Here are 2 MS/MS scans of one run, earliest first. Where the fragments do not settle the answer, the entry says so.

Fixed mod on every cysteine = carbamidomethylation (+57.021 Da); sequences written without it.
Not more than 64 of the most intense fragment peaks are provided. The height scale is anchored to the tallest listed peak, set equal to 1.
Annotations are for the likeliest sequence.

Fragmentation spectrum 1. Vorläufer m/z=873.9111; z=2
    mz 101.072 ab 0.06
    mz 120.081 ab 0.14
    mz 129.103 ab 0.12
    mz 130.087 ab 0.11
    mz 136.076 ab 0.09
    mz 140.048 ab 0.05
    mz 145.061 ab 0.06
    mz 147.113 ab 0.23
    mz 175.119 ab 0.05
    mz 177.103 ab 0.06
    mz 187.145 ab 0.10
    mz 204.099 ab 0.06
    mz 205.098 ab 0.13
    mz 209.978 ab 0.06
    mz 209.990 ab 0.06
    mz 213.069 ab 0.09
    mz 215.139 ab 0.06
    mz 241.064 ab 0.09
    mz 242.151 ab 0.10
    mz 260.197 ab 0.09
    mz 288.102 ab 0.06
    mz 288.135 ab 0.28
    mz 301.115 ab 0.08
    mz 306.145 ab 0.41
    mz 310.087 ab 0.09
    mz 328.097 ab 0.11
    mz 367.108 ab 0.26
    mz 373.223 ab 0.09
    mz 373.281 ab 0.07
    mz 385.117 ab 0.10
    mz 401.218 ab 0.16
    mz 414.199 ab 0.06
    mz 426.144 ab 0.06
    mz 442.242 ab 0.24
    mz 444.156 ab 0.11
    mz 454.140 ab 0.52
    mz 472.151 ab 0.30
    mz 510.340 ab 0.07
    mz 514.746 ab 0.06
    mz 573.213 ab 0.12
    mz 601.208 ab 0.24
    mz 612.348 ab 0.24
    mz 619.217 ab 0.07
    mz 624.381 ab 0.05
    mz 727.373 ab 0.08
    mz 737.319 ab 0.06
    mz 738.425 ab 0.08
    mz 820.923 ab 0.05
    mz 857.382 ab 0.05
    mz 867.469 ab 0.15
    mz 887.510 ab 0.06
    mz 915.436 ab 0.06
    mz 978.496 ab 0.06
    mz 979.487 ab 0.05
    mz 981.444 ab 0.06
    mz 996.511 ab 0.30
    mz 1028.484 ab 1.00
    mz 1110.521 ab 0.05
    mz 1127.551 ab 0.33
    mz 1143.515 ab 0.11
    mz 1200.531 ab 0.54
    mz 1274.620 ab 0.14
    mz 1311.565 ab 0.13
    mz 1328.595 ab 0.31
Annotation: 101.072 -> Q immonium, 120.081 -> F immonium, 175.119 -> y1+, 177.103 -> a2+, 187.145 -> int TI-CO, 205.098 -> b2+, 215.139 -> int TI, 242.151 -> int IQ, 288.135 -> b3-H2O+, 301.115 -> int QGD, 306.145 -> b3+, 401.218 -> b4-H2O+, 414.199 -> int IQGD, 442.242 -> y4+, 514.746 -> y10++, 612.348 -> y6+, 727.373 -> y7+, 915.436 -> y9+, 1028.484 -> y10+, 1143.515 -> y11+, 1200.531 -> y12+, 1311.565 -> y13-NH3+, 1328.595 -> y13+
Top candidate: GFTIQGDP[+15.9949]GMDGLP[+15.9949]GPR
Estimated probability: 70%
Other contenders: other, probability 30%
Precursor neutral mass: 1745.808 Da

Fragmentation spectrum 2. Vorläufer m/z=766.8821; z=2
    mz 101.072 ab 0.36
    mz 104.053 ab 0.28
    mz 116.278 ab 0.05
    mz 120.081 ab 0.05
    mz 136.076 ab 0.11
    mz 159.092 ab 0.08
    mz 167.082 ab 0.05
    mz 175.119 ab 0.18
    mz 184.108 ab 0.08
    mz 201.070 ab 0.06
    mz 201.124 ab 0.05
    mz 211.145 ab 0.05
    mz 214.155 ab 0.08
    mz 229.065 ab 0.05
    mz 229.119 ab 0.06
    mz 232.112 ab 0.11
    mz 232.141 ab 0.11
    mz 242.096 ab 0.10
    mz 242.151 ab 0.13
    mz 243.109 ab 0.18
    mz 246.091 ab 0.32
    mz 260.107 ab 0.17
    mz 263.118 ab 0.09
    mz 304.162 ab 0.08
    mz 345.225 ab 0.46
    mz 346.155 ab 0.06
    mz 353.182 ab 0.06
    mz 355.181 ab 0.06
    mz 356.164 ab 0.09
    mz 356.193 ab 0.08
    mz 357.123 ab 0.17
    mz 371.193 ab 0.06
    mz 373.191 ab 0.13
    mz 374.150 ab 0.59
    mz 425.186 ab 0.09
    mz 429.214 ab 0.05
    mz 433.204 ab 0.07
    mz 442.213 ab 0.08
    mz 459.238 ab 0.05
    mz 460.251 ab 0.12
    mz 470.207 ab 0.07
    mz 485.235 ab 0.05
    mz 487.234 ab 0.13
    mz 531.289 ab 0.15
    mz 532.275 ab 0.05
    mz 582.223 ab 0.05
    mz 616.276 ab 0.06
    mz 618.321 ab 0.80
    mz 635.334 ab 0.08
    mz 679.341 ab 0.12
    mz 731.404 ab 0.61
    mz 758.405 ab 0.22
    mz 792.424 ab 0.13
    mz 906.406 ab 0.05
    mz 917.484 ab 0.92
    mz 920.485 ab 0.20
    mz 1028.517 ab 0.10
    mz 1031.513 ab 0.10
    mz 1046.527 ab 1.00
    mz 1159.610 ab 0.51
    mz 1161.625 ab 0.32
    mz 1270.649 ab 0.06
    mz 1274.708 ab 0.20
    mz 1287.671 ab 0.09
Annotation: 101.072 -> Q immonium, 104.053 -> M immonium, 159.092 -> W immonium, 175.119 -> y1+, 201.124 -> int LS, 214.155 -> int QL-CO, 229.119 -> int DL, 232.141 -> y2+, 242.151 -> int QL, 246.091 -> b2+, 345.225 -> y3+, 346.155 -> a3+, 353.182 -> int QLE-H2O, 357.123 -> b3-NH3+, 371.193 -> int QLE, 374.150 -> b3+, 429.214 -> int LEW, 459.238 -> a4+, 460.251 -> y4+, 470.207 -> b4-NH3+, 487.234 -> b4+, 531.289 -> y5+, 616.276 -> b5+, 618.321 -> y6+, 635.334 -> y11-H2O++, 731.404 -> y7+, 917.484 -> y8+, 1028.517 -> y9-H2O+, 1046.527 -> y9+, 1159.610 -> y10+, 1270.649 -> y11-NH3+, 1287.671 -> y11+
Top candidate: [+43.0058]-MAQLEWLSADLGR
Estimated probability: 75%
Other contenders: other, probability 25%
Precursor neutral mass: 1531.750 Da

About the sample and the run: Source organism: Actinia fragacea. Proteome survey of the sea anemone Actinia fragacea, comparing the venomous nematocyst extract with four tissues (acrorhagi, tentacles, mesenteric filaments, column) and mucus secretion. Nematocysts were isolated from pooled tentacles of specimen batches, and tissues and mucus were dissected from three specimens, to catalogue toxins, antimicrobial peptides and other bioactive proteins. Sample conditions: extract: SDT buffer protein extract, trypsin digest. Enzymatic digestion was performed using trypsin. MS2 spectra: HCD, acquired on Q Exactive HF.